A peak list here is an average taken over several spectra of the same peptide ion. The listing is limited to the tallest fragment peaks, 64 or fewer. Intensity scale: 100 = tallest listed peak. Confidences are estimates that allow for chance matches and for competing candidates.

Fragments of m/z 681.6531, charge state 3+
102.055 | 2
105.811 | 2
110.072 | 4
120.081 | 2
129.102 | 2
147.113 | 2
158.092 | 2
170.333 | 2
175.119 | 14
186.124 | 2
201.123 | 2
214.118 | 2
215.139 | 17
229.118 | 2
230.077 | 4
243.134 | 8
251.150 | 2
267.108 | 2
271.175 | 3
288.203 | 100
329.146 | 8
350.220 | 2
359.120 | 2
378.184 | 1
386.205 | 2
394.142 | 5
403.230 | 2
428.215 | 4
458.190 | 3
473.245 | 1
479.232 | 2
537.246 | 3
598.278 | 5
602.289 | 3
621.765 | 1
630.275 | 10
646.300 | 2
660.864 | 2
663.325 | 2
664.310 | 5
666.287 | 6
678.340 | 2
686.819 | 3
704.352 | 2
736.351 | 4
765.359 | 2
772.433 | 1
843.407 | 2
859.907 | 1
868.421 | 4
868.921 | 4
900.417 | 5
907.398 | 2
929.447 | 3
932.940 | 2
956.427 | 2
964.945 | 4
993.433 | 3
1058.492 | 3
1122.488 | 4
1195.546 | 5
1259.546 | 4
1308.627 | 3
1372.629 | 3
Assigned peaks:
* 102.055 = E immonium
* 110.072 = H immonium
* 158.092 = y_1-NH3
* 175.119 = y_1
* 215.139 = a_2
* 243.134 = b_2
* 350.220 = int(VIH)
* 473.245 = y_4-CH4SO
* 537.246 = y_4
* 598.278 = y_10-CH4SO 2+
* 602.289 = y_5-CH4SO
* 621.765 = y_10-NH3 2+
* 630.275 = y_10 2+
* 666.287 = y_5
* 686.819 = y_11 2+
* 704.352 = y_12-CH4SO 2+
* 736.351 = y_12 2+
* 765.359 = y_6
* 843.407 = y_14 2+
* 929.447 = y_8-CH4SO
* 956.427 = y_16-H2O 2+
* 993.433 = y_8
* 1058.492 = y_9-CH4SO
* 1122.488 = y_9
* 1195.546 = y_10-CH4SO
* 1259.546 = y_10
* 1308.627 = y_11-CH4SO
* 1372.629 = y_11
Candidate sequences:
  IEDN[Deamidated]VVIHENNVENM[Oxidation]TR - 99%
Modified residues: deamidation on N4 and oxidation on M15
Calculated mass: 2041.9375 Da
Share of listed intensity explained: 38%
Bonds covered: 11 of 16

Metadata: The biological material was derived from Escherichia coli. Precursor fragmentation: HCD.